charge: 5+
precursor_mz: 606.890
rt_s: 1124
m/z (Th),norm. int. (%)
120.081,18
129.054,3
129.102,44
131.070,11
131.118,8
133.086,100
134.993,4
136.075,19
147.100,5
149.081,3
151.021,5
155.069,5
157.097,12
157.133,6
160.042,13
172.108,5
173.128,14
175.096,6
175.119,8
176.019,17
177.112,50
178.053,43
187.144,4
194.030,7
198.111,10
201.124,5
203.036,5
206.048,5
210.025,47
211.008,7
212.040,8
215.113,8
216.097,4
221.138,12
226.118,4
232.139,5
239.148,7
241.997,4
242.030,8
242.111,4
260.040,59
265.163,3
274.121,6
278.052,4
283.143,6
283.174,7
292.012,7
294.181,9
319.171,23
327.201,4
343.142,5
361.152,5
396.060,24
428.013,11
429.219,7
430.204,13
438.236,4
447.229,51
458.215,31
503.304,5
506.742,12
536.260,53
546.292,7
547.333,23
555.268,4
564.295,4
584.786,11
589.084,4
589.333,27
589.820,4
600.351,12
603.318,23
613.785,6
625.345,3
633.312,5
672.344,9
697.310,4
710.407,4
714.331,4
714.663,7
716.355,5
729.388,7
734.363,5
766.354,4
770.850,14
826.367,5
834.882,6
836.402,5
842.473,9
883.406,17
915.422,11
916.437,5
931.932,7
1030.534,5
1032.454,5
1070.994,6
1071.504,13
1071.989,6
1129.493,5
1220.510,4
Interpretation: GVPNHIHMGAGPPPQFNRMEEMGVQSGR - almost certain
Modified residues: none | Elemental formula: C128H200N42O38S3 | Theoretical neutral mass: 3029.4171 Da | Intensity explained: 31% | Bond coverage: 14 of 27 | From protein: Protein CASC3 (Casc3, Q8K3W3) | Protein positions: 486-513 | Protein's organism: Mus musculus | Measured neutral mass: 3029.414 Da
Matched peaks:
175.119 → y1
232.139 → y2
319.171 → y3
447.229 → y4
546.292 → y5
603.318 → y6
734.363 → y7
697.310 → y12(2+)
770.850 → y13(2+)
834.882 → y14(2+)
883.406 → y15(2+)
931.932 → y16(2+)
157.097 → b2
1071.504 → b11
536.260 → b11(2+)
584.786 → b12(2+)
633.312 → b13(2+)
766.354 → b21(3+)
215.113 → y2-NH3
429.219 → y4-H2O
430.204 → y4-NH3
716.355 → y7-H2O
826.367 → y14-NH3(2+)
129.102 → a2
226.118 → int. AGP
120.081 → imm. F

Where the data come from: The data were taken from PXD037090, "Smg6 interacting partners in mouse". Species sampled: Mus musculus. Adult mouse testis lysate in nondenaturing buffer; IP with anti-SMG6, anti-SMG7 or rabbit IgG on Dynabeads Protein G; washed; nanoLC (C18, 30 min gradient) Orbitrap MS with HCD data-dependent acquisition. Conditions of this sample: material: testis lysate; treatment: immunoprecipitation with anti-SMG6. The peptides come from proteins digested with trypsin. Instrument = LTQ Orbitrap Elite; fragmentation = HCD.